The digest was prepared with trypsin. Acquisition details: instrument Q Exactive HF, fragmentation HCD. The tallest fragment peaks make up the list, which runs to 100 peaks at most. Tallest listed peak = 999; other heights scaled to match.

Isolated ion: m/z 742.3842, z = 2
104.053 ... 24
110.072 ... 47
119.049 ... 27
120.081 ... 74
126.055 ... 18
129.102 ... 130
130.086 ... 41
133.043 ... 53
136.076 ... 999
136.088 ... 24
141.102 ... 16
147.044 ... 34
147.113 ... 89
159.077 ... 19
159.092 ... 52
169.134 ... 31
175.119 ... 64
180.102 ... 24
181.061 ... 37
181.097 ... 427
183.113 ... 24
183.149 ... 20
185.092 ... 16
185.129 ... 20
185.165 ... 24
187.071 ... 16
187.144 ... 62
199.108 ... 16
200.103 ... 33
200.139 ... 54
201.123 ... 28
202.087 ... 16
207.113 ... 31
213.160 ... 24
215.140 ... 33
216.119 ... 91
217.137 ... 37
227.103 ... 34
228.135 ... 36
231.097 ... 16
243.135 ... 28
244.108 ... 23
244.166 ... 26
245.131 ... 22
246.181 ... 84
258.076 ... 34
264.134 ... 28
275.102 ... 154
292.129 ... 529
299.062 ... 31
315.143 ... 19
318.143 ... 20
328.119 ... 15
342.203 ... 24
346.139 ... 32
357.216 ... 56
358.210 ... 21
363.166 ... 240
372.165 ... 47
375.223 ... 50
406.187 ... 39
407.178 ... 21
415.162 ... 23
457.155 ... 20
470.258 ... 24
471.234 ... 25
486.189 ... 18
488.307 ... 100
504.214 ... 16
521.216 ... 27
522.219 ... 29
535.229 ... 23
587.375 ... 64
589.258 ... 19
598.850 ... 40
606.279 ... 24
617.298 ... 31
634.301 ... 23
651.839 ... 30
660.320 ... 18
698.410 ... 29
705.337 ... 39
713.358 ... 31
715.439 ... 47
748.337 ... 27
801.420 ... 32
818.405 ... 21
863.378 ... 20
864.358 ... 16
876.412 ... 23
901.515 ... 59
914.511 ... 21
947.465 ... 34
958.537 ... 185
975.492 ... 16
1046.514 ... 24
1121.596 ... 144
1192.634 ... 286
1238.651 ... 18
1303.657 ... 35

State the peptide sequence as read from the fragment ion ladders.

At charge 2+, a precursor m/z of 742.3842 gives a neutral mass of 1482.754 Da.

y-ion series, C-terminus onward, starting at 19.018 (water plus a proton):
y1 147.113: +128.095 = K
y2 246.181: +99.068 = V
y3 375.223: +129.042 = E
y4 488.307: +113.084 = L/I
y5 587.375: +99.068 = V
y6 715.439: +128.064 = Q
y7 901.515: +186.076 = W
y8 958.537: +57.022 = G
y9 1121.596: +163.059 = Y
y10 1192.634: +71.038 = A
Step from the final y ion to the whole peptide (MH+): 291.13 = a mass that would fit Q + Y

b series read N-terminus first; origin at a proton (1.007):
b2 292.129: +291.122 = a mass that would fit Q + Y
b3 363.166: +71.037 = A

Sequence with mass gaps: <gap 291.122>AYGWQVLEVK. I and L are not distinguished.

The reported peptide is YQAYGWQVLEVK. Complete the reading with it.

291.122: YQ, 291.122 by calculation
Calculated mass 1482.751 Da; observed 1482.754 Da.

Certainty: high
Peaks accounted for: 129.102 (y1-H2O+), 130.086 (y1-NH3+), 136.076 (Imm-Y), 147.113 (y1+), 159.092 (Imm-W), 185.165 (internal VL-CO), 200.103 (internal QA), 200.139 (internal QV-CO), 213.160 (internal VL), 215.140 (internal LE-CO), 228.135 (internal QV), 243.135 (internal LE), 244.108 (internal GW), 246.181 (y2+), 264.134 (a2+), 275.102 (b2-NH3+), 292.129 (b2+), 315.143 (internal WQ), 342.203 (internal VLE), 346.139 (b3-NH3+), 357.216 (y3-H2O+), 363.166 (b3+), 372.165 (internal GWQ), 375.223 (y3+), 470.258 (internal QVLE), 471.234 (internal GWQV), 488.307 (y4+), 535.229 (internal YGWQ), 587.375 (y5+), 651.839 (y11-H2O++), 698.410 (y6-NH3+), 715.439 (y6+), 901.515 (y7+), 958.537 (y8+), 1121.596 (y9+), 1192.634 (y10+), 1303.657 (y11-NH3+)